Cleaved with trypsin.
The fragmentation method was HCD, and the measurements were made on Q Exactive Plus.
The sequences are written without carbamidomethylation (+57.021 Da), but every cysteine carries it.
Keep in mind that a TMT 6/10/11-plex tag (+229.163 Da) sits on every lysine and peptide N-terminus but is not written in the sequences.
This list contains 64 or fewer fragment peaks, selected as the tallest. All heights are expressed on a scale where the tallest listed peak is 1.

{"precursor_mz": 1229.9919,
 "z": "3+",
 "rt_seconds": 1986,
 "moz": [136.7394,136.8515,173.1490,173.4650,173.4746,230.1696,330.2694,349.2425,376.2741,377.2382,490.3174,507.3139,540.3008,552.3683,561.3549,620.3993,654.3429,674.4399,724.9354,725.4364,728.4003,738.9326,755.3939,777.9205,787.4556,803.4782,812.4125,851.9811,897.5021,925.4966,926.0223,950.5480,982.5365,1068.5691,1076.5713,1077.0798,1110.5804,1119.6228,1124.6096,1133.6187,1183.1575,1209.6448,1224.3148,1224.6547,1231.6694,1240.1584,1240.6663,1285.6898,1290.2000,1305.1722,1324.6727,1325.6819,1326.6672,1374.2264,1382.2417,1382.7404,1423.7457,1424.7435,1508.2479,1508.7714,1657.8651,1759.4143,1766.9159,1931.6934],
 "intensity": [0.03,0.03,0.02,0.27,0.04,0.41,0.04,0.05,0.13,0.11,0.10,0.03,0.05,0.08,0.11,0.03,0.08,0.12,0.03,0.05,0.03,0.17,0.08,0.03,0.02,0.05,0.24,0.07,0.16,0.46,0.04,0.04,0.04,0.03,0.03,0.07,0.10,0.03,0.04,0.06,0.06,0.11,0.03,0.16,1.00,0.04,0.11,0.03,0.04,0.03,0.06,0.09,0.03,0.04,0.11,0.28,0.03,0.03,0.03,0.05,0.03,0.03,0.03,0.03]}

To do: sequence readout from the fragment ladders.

The precursor has m/z 1229.9919 and charge 3+, which gives a neutral mass of 3686.954 Da.

y series, C-terminal end first, starting from the mass of water plus a proton (19.018):
y1 376.2741: +357.2563 = K(+229.16)
y2 490.3174: +114.0433 = N
y3 561.3549: +71.0375 = A
y4 674.4399: +113.0850 = L/I
y5 803.4782: +129.0383 = E
y6 950.5480: +147.0698 = F
y7 1110.5804: +160.0324 = C(+57.02)
y8 1209.6448: +99.0644 = V
y9 1324.6727: +115.0279 = D
y10 1423.7457: +99.0730 = V
MH+ minus the last y ion: 2264.22 = a stretch of undetermined residues

b series, N-terminal end first, starting from the mass of a proton (1.007):
b1 377.2382: +376.2309 = F with the terminal +229.16
b2 540.3008: +163.0626 = Y
b3 654.3429: +114.0421 = N
b4 755.3939: +101.0510 = T
b5 812.4125: +57.0186 = G
b6 925.4966: +113.0841 = L/I

Across the two ladders, b 925.4966 to the complement of y 1423.7457: 1339.73 = a stretch of undetermined residues

Reading, N- to C-terminus: FYNTGL{1339.73}VDVCFELANK (unresolved stretches are given as masses). L stands for leucine or isoleucine, which have the same mass.

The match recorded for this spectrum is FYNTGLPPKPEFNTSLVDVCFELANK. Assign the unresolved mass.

Gap 1339.73 -> PPK(tmt)PEFNTSL (1339.734)
Peptide mass: 3686.963 Da (calculated).

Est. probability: 99%
Fragment annotation: 376.27 y1; 490.32 y2; 561.35 y3; 674.44 y4; 803.48 y5; 950.55 y6; 1110.58 y7; 1209.64 y8; 1324.67 y9; 1423.75 y10; 1382.24 y20^2; 377.24 b1; 540.30 b2; 654.34 b3; 755.39 b4; 812.41 b5; 925.50 b6; 738.93 b9^2; 787.46 b10^2; 851.98 b11^2; 982.54 b13^2; 1076.57 b15^2; 1240.16 b18^2; 1124.61 b16-NH3^2; 349.24 a1; 897.50 a6; 1224.31 prec-NH3^3; 552.37 internal PPK; 230.17 whole tag; 1077.08 b15^2 M+1; 1240.67 b18^2 M+1; 1325.68 y9 M+1; 1382.74 y20^2 M+1; 1424.74 y10 M+1